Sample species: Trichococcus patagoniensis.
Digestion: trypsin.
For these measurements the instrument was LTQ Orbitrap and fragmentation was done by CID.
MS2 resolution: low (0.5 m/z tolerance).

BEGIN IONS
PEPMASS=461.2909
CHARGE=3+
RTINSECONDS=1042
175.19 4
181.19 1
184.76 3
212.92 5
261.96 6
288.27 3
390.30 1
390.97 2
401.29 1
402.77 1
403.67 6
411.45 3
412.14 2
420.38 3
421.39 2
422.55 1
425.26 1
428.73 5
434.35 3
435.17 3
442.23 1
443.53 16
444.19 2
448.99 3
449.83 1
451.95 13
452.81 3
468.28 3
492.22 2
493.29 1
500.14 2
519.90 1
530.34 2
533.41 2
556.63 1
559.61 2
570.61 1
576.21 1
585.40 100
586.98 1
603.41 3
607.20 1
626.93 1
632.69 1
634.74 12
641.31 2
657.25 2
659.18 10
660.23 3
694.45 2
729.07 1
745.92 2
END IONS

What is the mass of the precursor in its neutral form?
It is 1380.851 Da, since (m/z − 1.00728) × 3 gives that value.

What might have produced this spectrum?
IVGLQTEKPLKR (confidence 99%)

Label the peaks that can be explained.
175.19  y1
435.17  b8++
585.40  y10++
634.74  y11++

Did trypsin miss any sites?
Yes: after K11 (1 in all).

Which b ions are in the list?
b8.